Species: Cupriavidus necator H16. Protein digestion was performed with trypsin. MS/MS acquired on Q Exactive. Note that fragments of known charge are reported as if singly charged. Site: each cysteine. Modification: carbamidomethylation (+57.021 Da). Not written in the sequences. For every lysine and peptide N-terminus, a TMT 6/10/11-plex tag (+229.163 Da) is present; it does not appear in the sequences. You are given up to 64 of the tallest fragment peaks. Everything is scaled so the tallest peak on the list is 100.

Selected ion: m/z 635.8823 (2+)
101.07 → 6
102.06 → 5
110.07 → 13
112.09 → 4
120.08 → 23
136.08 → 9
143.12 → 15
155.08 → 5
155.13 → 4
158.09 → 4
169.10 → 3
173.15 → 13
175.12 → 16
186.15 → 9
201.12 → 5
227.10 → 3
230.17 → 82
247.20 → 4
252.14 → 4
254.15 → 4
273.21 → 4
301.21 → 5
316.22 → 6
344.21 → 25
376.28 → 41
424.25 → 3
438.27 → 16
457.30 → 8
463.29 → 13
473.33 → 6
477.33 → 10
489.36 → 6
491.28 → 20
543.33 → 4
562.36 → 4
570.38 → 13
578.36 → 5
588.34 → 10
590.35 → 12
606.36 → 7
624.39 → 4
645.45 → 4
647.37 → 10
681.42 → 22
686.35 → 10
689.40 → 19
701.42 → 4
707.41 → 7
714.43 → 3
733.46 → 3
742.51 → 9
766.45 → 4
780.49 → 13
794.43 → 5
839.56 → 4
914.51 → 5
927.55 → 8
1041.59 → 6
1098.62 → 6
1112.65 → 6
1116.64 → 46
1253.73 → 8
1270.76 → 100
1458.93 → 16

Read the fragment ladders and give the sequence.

The precursor sits at m/z 635.8823 with charge 2+, so the neutral mass is 1269.750 Da.

For the y series, read from the C-terminus and start from water plus a proton (19.018):
y1 376.28: +357.26 = K(+229.16)
y2 477.33: +101.05 = T
y3 624.39: +147.06 = F
y4 681.42: +57.03 = G
y5 780.49: +99.07 = V
y6 927.55: +147.06 = F
From the last y ion to the intact peptide (MH+): 343.21 = N with the terminal +229.16

The b ions, taken from the N-terminus, build up from a proton (1.007):
b1 344.21: +343.20 = N with the terminal +229.16
b2 491.28: +147.07 = F
b3 590.35: +99.07 = V
b4 647.37: +57.02 = G
Going from the last b ion to the whole peptide (MH+ minus water): 605.38 = a gap, left open

Answer: the peptide is NFVGFTK, with calculated mass 1269.749 Da.

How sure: 0.99
Peak identities: p+ 1270.76; tag ion 230.17; y1+ 376.28; b1+ 344.21; F immonium 120.08; y4+ 681.42; b2+ 491.28; a2+ 463.29; y5+ 780.49; b3+ 590.35; b4+ 647.37; y2+ 477.33; y6+ 927.55; a1+ 316.22; a3+ 562.36; y3+ 624.39